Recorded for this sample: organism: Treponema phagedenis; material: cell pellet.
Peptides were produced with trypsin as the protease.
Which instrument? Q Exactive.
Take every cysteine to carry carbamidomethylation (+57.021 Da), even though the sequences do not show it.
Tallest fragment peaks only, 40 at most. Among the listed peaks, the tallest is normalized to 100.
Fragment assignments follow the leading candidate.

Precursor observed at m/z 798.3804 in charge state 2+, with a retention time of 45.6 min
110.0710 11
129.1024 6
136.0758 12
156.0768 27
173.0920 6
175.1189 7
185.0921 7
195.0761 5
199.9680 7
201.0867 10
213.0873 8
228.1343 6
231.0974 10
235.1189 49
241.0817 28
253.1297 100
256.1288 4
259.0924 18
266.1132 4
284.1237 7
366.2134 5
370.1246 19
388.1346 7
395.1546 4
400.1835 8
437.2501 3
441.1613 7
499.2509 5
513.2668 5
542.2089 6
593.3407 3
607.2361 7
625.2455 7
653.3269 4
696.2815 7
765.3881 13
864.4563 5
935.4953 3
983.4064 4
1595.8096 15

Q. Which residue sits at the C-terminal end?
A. Histidine, symbol H.

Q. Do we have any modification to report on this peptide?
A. No reportable modification.

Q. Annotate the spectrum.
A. 110.0710 immonium H, 156.0768 y1, 173.0920 int AT, 201.0867 int EA, 228.1343 int AVG, 231.0974 a2, 235.1189 y2-18, 241.0817 b2-18, 253.1297 y2, 259.0924 b2, 366.2134 y3, 370.1246 b3-18, 388.1346 b3, 437.2501 y4, 441.1613 b4-18, 542.2089 b5-18, 593.3407 y6, 765.3881 y8, 864.4563 y9, 935.4953 y10

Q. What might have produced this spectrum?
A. EEEATTAVGDGVAIPH (prob. 0.99)

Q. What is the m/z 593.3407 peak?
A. The ion y6 accounts for m/z 593.3407: the last 6 residues (GVAIPH), charge 1+.